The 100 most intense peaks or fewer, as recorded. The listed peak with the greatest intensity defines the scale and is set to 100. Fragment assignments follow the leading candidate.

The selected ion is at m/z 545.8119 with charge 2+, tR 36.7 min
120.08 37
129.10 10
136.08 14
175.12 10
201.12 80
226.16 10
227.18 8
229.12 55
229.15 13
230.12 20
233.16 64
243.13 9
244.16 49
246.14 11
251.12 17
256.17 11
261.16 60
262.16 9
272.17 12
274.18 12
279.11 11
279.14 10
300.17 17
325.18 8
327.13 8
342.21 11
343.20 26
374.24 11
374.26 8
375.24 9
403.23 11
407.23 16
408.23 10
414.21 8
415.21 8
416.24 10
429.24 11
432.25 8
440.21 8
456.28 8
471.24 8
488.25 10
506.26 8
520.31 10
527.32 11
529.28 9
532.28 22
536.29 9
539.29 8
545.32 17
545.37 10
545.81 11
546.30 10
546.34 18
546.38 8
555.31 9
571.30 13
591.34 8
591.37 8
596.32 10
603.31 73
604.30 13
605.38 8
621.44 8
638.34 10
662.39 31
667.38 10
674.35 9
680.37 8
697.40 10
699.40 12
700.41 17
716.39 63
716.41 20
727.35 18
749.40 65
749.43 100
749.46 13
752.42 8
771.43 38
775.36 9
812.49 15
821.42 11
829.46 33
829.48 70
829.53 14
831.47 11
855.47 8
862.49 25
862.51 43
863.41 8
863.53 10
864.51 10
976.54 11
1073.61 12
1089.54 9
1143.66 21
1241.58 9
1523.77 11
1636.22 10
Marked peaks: 244.16 y2 +PK | 407.23 y3 +Y | 520.31 y4 +L | 591.34 y5 +A | 662.39 y6 +A | 749.43 y7 +S | 862.51 y8 +L | 229.12 b2 +DL | 342.21 b3 +L | 429.24 b4 +S | 571.30 b6 +AA | 129.10 y1-H2O | 226.16 y2-H2O | 829.46 b8-H2O | 201.12 a2 | 545.81 prec^2 | 256.17 int. AAL | 343.20 int. LSAA | 136.08 Imm-Y | 230.12 b2 M+1
Rank 1: DLLSAALYPK [secure]
Mods: none
Formula: C51H83N11O15
Calculated monoisotopic mass: 1089.6070 Da
Share of listed intensity explained: 31%
Cleavages seen: 7 of 9
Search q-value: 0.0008
Protein match: Pyruvate carboxylase (PYC1_1, A0A094ZHZ7)
Position in protein: 1015-1024

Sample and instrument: Sample species: Schistosoma haematobium. First in-depth proteomic characterisation of Schistosoma haematobium extracts that interact with the host: adult excretory/secretory products, adult tegument, egg excretory/secretory products and soluble egg antigens. Adult ES, tegument and egg ES were fractionated by OFFGEL electrophoresis into 24 fractions per replicate, while soluble egg antigen samples were digested in solution; numbers of replicates differ between extracts. Experimental condition: strain: Egyptian strain. Digested with trypsin. Analysis was carried out on TripleTOF 5600.